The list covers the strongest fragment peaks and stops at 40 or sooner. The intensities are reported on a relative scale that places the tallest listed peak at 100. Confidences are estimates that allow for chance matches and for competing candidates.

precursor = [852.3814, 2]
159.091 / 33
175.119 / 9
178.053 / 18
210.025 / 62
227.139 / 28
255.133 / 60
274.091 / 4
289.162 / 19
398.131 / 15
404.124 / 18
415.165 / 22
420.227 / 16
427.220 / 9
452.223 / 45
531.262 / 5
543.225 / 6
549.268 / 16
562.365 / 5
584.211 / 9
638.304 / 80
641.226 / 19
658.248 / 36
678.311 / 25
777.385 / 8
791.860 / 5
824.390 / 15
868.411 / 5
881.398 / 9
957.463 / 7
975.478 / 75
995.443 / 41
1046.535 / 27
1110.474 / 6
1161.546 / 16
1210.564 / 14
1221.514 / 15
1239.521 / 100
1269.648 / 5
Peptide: [+26.0157]-IDC[+57.0215]QDAPTVEEC[+57.0215]IK
Confidence in the match: 90%
Could also be: n/a
Mass error: -3.5 ppm
Intensity explained: 40%
Cleavages seen: 9 of 13
Measured neutral mass: 1702.748 Da
Stretches of unproven order: I1-D2, P7-T8, C12-K14
Peak assignments: 420.227 = y3 | 549.268 = y4 | 678.311 = y5 | 777.385 = y6 | 975.478 = y8 | 1161.546 = y10 | 255.133 = b2 | 415.165 = b3 | 543.225 = b4 | 658.248 = b5 | 531.262 = y4-H2O | 957.463 = y8-H2O | 641.226 = b5-NH3 | 227.139 = a2 | 404.124 = int(DC[+57.0215]Q) | 427.220 = int(PTVE)

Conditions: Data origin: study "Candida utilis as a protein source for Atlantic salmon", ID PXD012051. The sample was obtained from Salmo salar. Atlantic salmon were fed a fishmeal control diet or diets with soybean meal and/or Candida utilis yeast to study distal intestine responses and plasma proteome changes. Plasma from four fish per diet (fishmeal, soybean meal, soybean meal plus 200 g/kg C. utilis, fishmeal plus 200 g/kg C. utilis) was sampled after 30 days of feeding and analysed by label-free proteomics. Sample conditions: material: blood plasma. Enzyme: trypsin. The experiment used Q Exactive as its mass spectrometer.